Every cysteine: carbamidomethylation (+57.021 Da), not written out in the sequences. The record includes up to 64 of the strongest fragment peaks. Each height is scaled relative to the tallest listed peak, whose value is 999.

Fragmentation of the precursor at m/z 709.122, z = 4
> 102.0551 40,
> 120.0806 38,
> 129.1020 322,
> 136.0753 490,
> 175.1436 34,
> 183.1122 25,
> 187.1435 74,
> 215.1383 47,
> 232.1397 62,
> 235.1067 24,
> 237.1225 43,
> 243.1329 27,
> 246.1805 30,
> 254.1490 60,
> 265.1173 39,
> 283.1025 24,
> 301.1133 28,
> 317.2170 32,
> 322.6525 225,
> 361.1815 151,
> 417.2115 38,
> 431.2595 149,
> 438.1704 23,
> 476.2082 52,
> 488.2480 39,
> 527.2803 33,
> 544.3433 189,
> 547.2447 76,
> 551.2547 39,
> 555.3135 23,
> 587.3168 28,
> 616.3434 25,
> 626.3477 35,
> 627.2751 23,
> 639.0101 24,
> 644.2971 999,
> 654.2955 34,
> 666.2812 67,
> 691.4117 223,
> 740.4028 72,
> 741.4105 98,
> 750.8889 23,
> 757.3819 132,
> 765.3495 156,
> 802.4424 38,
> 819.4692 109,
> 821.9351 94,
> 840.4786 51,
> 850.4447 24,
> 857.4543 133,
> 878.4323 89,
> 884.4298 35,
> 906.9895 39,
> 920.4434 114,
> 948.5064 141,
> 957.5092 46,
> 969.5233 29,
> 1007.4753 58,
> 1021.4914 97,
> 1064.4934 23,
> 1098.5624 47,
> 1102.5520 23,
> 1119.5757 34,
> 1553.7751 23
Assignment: TIKPDSVVEEKPGVYAVTYLPADEGR [near certain, 99%]
Modifications: none
Elemental formula: C127H201N31O42
Theoretical neutral mass: 2832.4545 Da
Matched intensity: 64%
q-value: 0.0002
Measured neutral mass: 2832.459 Da
Annotated peaks:
> 102.0551 40 imm. E,
> 120.0806 38 ?,
> 129.1020 322 ?,
> 136.0753 490 imm. Y,
> 175.1436 34 ?,
> 183.1122 25 ?,
> 187.1435 74 a2,
> 215.1383 47 b2,
> 232.1397 62 y2,
> 235.1067 24 internal YA,
> 237.1225 43 internal TY-CO,
> 243.1329 27 ?,
> 246.1805 30 ?,
> 254.1490 60 internal PGV,
> 265.1173 39 internal TY,
> 283.1025 24 ?,
> 301.1133 28 ?,
> 317.2170 32 ?,
> 322.6525 225 y6++,
> 361.1815 151 y3,
> 417.2115 38 internal PGVY,
> 431.2595 149 ?,
> 438.1704 23 ?,
> 476.2082 52 y4,
> 488.2480 39 internal PGVYA,
> 527.2803 33 ?,
> 544.3433 189 ?,
> 547.2447 76 y5,
> 551.2547 39 ?,
> 555.3135 23 b5,
> 587.3168 28 internal PGVYAV,
> 616.3434 25 ?,
> 626.3477 35 ?,
> 627.2751 23 y6-NH3,
> 639.0101 24 ?,
> 644.2971 999 y6,
> 654.2955 34 ?,
> 666.2812 67 ?,
> 691.4117 223 ?,
> 740.4028 72 b14++,
> 741.4105 98 b7,
> 750.8889 23 ?,
> 757.3819 132 y7,
> 765.3495 156 ?,
> 802.4424 38 ?,
> 819.4692 109 ?,
> 821.9351 94 b15++,
> 840.4786 51 b8,
> 850.4447 24 ?,
> 857.4543 133 b16++,
> 878.4323 89 ?,
> 884.4298 35 ?,
> 906.9895 39 b17++,
> 920.4434 114 y8,
> 948.5064 141 b18-H2O++,
> 957.5092 46 b18++,
> 969.5233 29 b9,
> 1007.4753 58 ?,
> 1021.4914 97 y9,
> 1064.4934 23 ?,
> 1098.5624 47 b10,
> 1102.5520 23 y10-H2O,
> 1119.5757 34 ?,
> 1553.7751 23 ?

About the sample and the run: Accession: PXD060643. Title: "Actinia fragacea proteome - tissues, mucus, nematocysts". The sample under study is from Actinia fragacea. Sample conditions: extract: SDT buffer protein extract, trypsin digest. The protein sample was treated with trypsin for digestion. The experiment used Q Exactive HF as its mass spectrometer.